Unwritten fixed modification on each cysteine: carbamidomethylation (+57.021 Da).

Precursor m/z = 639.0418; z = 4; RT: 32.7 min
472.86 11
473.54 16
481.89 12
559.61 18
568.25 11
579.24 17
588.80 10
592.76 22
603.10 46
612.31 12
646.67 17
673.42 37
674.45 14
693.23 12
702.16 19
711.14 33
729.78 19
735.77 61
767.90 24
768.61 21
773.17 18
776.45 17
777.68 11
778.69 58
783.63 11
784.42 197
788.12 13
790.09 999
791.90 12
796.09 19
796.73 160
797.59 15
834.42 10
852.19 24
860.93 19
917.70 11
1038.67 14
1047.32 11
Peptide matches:
  SVYKNQNQGNESSGDNSAPEGDKK (0.99)
PTMs: none
Molecular formula: C102H161N33O44
Bond coverage: 6 of 23
Protein: Iron-sulfur cluster biogenesis chaperone, mitochondrial (ssc1, P22774)
Location: 651-674
Taxon: Schizosaccharomyces pombe
Order taken from the database: S1-V2, Y3-Q8, E11-S12, S13-A18, P19-K24
Fragment matches: 790.09 y22+++, 796.73 y16++, 603.10 y12++, 673.42 y6, 711.14 y14++, 767.90 y15++, 674.45 y6 iso1

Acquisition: The sample comes from Schizosaccharomyces pombe OY26. Experimental condition: strain: oy26; material: whole cell lysate; extract: in-gel digest with GluC. For digestion, Glu-C was used. Mass spectrometer: LTQ Orbitrap Elite. Fragmentation method: CID. Expect fragment mass errors of up to 0.5 m/z.